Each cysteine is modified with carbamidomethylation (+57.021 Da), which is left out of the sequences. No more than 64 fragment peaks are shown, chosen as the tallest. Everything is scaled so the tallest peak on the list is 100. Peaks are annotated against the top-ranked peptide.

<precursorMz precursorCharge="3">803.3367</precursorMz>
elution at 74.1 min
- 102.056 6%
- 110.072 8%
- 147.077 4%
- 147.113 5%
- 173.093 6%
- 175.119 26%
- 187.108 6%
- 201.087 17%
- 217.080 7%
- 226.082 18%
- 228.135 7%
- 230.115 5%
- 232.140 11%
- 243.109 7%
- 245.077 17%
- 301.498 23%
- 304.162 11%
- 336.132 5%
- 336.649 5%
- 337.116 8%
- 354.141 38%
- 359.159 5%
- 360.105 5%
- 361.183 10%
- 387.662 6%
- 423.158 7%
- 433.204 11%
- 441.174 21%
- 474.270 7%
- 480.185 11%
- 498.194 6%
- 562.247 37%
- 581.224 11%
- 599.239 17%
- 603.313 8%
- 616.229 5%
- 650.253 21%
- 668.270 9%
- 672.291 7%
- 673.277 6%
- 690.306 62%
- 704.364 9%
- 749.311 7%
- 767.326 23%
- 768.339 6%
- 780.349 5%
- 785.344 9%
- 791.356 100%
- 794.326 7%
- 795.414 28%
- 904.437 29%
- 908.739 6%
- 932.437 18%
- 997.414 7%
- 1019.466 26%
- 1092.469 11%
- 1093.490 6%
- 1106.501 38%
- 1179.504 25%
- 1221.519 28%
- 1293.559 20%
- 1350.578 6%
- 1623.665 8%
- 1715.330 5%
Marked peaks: 175.119 [y1] | 304.162 [y2] | 433.204 [y3] | 562.247 [y4] | 690.306 [y5] | 791.356 [y6] | 904.437 [y7] | 1019.466 [y8] | 1106.501 [y9] | 1221.519 [y10] | 1350.578 [y11] | 1623.665 [y14] | 226.082 [b2] | 354.141 [b3] | 441.174 [b4] | 498.194 [b5] | 599.239 [b6] | 785.344 [b8] | 672.291 [y5-H2O] | 673.277 [y5-NH3] | 336.649 [y5-H2O++] | 336.132 [b3-H2O] | 337.116 [b3-NH3] | 423.158 [b4-H2O] | 480.185 [b5-H2O] | 668.270 [b7-H2O] | 767.326 [b8-H2O] | 187.108 [SV internal] | 217.080 [TD internal] | 230.115 [TQ internal] | 243.109 [NQ internal] | 245.077 [DE internal] | 359.159 [TQE internal] | 360.105 [DED internal] | 102.056 [imm(E)]
Potential peptides:
* (pyro)-QNQSGTSVGTDEDSDLTQEEER [very strong]
Formula: C93H146N28O47
Mass error: -0.5 ppm
Intensity explained: 67%
Backbone bonds with an ion: 17 of 21
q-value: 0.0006
Source protein: E3 SUMO-protein ligase RanBP2 (LOC776067, A0A8V0YKW9)
Residues the ladder does not order: Q1-N2, S7-V8, G9-D11
Probable second peptide in the scan: EALNSCNNTEIEGR/2 at m/z 803.86, with 201.087 [b2] | 232.140 [y2] | 361.183 [y3] | 474.270 [y4] | 603.313 [y5] | 1092.469 [y9] | 1179.504 [y10]

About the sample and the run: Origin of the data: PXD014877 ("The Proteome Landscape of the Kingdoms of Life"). Sample details: organism: Gallus gallus; fraction: high-pH fraction 7. Protease used: trypsin. The peptide ions were fragmented by HCD; the mass spectrometer was Q Exactive.